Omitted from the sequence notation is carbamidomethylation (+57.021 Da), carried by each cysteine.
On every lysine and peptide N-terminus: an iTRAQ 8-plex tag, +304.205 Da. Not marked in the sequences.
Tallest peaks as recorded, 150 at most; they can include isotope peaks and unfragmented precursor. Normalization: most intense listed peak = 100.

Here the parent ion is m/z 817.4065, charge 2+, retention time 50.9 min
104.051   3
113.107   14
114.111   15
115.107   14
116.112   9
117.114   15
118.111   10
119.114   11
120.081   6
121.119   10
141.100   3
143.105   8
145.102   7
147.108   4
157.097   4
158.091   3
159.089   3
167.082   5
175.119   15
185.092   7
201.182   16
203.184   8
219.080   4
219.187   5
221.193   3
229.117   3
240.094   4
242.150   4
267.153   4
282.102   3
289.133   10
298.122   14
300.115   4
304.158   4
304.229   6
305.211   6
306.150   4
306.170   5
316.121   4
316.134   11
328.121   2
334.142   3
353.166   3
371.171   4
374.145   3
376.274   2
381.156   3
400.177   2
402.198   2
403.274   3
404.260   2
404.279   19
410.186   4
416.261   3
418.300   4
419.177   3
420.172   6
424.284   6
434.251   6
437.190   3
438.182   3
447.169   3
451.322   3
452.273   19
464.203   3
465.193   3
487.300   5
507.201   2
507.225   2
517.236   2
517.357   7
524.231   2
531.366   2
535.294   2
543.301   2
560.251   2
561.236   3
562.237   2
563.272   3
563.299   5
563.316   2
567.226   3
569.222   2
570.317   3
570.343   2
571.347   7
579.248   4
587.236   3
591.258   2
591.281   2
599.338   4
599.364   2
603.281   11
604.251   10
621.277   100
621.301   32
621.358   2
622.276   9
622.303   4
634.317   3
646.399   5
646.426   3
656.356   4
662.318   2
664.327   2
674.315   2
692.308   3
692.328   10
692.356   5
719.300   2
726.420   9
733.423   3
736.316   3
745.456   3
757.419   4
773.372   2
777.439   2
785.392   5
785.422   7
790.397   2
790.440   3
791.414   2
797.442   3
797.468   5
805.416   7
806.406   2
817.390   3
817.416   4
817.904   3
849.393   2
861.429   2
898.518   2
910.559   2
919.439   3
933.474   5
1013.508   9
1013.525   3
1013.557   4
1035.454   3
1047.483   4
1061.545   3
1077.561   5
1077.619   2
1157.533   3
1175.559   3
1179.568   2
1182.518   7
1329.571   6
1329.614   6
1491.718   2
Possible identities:
1. FFGEIDPSMMR: 99%
Mods: only the fixed ones; Chemical formula: C66[13C]7H112N17[15N]O20S2; Bonds covered: 9 of 10; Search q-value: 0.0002; Taxon: Rattus norvegicus; Observed mass: 1632.798 Da; Residues whose order the peaks leave open: none
Peak identities: 175.119 y1+, 437.190 y3+, 524.231 y4+, 621.277 y5+, 736.316 y6+, 849.393 y7+, 1035.454 y9+, 1182.518 y10+, 452.273 b1+, 599.338 b2+, 656.356 b3+, 785.422 b4+, 1013.525 b6+, 158.091 y1-NH3+, 289.133 y2-NH3+, 420.172 y3-NH3+, 507.201 y4-NH3+, 603.281 y5-H2O+, 604.251 y5-NH3+, 424.284 a1+, 571.347 a2+, 757.419 a4+, 300.115 DPS internal, 447.169 PSMM internal, 104.051 imm M, 305.211 intact tag, 113.107 reporter ion, 114.111 reporter ion, 115.107 reporter ion, 116.112 reporter ion, 117.114 reporter ion, 118.111 reporter ion, 119.114 reporter ion, 121.119 reporter ion, 622.276 y5+ M+1

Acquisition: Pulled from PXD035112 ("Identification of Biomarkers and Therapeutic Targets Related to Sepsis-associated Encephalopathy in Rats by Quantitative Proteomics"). The sample was sourced from Rattus norvegicus. The study looks for brain proteins altered in sepsis-associated encephalopathy in a rat model. Rats got cecal ligation and puncture (CLP) or sham surgery, whole brains were taken 24 h later, and pooled brain lysates from both groups were compared by isobaric-labelled quantitative proteomics. Experimental condition: strain: Sprague-Dawley; material: whole brain tissue; time: 24 h after surgery; mixed groups: cecal ligation and puncture sepsis and sham surgery. The proteins had been digested by trypsin. Spectra from TripleTOF 5600.